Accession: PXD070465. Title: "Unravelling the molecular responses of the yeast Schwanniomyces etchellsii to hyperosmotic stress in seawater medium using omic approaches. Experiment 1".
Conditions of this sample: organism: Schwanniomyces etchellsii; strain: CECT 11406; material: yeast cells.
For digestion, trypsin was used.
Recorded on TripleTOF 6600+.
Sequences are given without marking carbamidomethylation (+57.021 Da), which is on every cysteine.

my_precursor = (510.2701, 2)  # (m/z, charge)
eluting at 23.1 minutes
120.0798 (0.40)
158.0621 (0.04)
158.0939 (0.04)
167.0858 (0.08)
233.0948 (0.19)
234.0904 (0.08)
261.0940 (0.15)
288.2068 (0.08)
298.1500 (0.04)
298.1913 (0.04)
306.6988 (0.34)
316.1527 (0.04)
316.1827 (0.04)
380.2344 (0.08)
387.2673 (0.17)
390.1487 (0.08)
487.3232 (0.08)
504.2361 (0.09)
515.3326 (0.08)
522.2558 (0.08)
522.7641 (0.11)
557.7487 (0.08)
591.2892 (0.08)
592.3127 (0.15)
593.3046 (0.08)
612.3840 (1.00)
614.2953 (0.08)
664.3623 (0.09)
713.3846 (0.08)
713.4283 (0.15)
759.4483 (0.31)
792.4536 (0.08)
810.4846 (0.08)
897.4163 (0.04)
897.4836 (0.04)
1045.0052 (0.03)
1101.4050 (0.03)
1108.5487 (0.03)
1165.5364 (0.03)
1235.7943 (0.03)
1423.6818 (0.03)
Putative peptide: EMFPQVLR
Posterior probability: 99%
Modifications: none | Precursor error: -1.3 ppm | Cleavages seen: 5 of 7 | Neutral mass: 1018.526 Da | Stretches of unproven order: E1-M2, L7-R8
Labelled peaks: {"y5": 612.3840, "imm. F": 120.0798, "y5++": 306.6988, "y6": 759.4483, "a2": 233.0948, "y3": 387.2673, "b2": 261.0940, "y2": 288.2068, "y6++": 380.2344, "b3-H2O": 390.1487, "y4": 515.3326, "y1-NH3": 158.0939}